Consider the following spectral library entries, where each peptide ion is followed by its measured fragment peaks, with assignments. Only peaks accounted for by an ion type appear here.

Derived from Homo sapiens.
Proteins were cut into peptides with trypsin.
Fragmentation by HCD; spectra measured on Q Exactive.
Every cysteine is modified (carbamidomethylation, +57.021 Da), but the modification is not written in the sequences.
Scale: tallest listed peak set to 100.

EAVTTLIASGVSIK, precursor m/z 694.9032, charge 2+
129.10|38 = y1-18
130.09|14 = y1-17
143.12|7 = int. AV-28
145.06|6 = int. SG
147.11|27 = y1
157.10|24 = int. GV
171.11|6 = int. AV
173.09|46 = a2
173.13|13 = int. VT-28
183.08|26 = b2-18
183.11|9 = int. VT-18
187.14|10 = int. TL-28
201.09|100 = b2
201.12|35 = int. VT
215.14|10 = int. TL
226.12|7 = int. SGV-18
244.13|7 = int. SGV
260.20|11 = y2
282.15|14 = b3-18
300.15|20 = b3
315.17|18 = int. ASGV
347.23|35 = y3
357.21|15 = int. GVSI
383.19|20 = b4-18
401.20|6 = b4
446.30|7 = y4
484.24|9 = b5-18
503.32|25 = y5
590.35|53 = y6
597.33|11 = b6-18
643.38|7 = y7-18
661.39|87 = y7
774.47|97 = y8
887.55|51 = y9
988.60|43 = y10
1089.65|62 = y11
1188.73|9 = y12
Match confidence: 0.99

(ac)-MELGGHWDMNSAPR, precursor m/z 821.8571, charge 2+
146.06|18 = a1
158.09|10 = y1-17
159.09|16 = immonium W
174.06|52 = b1
175.12|44 = y1
238.12|9 = int. SAP-18
255.14|29 = y2-17
256.13|13 = int. SAP
272.17|35 = y2
303.10|56 = b2
365.19|11 = int. LGGH
416.18|12 = b3
473.21|19 = b4
544.28|15 = y5
557.25|35 = y9^2
585.76|18 = y10^2
614.27|28 = y11^2
661.80|11 = y12-18^2
667.28|21 = b6
670.81|32 = y12^2
675.32|55 = y6
735.33|21 = y13^2
790.35|65 = y7
976.43|100 = y8
1113.50|27 = y9
1170.52|29 = y10
1227.53|72 = y11
1300.52|14 = b11
1340.59|15 = y12
Match confidence: 0.99